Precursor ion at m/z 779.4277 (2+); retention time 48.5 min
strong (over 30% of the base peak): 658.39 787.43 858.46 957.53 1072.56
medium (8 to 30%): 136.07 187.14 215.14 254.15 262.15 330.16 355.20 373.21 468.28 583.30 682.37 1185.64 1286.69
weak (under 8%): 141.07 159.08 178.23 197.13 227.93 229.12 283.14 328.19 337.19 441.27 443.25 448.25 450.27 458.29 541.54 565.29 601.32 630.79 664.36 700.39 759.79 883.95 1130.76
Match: GTLTLDVAEPISVSR - confident, 99%
Formula: C67H116N18O24
Mass error: -0.1 ppm
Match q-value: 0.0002
Protein's organism: Mycolicibacterium smegmatis
Precursor neutral mass: 1556.841 Da
Residues the ladder does not order: G1-T2, P10-I11, S12-V13, S14-R15
Assignments: 141.07 -> b2-H2O, 159.08 -> b2, 187.14 -> internal TL-CO, 197.13 -> internal TL-H2O, 215.14 -> internal TL, 229.12 -> internal LD, 254.15 -> b3-H2O, 262.15 -> y2, 328.19 -> internal LDV, 330.16 -> internal TLD, 355.20 -> b4-H2O, 373.21 -> b4, 443.25 -> internal LTLD, 448.25 -> y4, 468.28 -> b5-H2O, 583.30 -> b6-H2O, 601.32 -> b6, 658.39 -> y6, 682.37 -> b7-H2O, 700.39 -> b7, 787.43 -> y7, 858.46 -> y8, 957.53 -> y9, 1072.56 -> y10, 1185.64 -> y11, 1286.69 -> y12

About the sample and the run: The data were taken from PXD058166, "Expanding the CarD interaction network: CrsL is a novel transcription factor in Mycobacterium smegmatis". Derived from Mycolicibacterium smegmatis. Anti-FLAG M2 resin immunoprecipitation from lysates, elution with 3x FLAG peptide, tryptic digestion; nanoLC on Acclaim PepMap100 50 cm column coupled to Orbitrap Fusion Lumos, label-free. Sample details: material: cells; genotype: CarD-FLAG; treatment: anhydrotetracycline induction; dose: 1 ng/mL anhydrotetracycline; time: stationary phase (24 h); medium: Middlebrook 7H9 with 0.2% glycerol and 0.05% Tween 80; extract: anti-FLAG immunoprecipitation eluate. Peptides were generated by digestion with trypsin. Spectra from Orbitrap Fusion Lumos, fragmentation method HCD.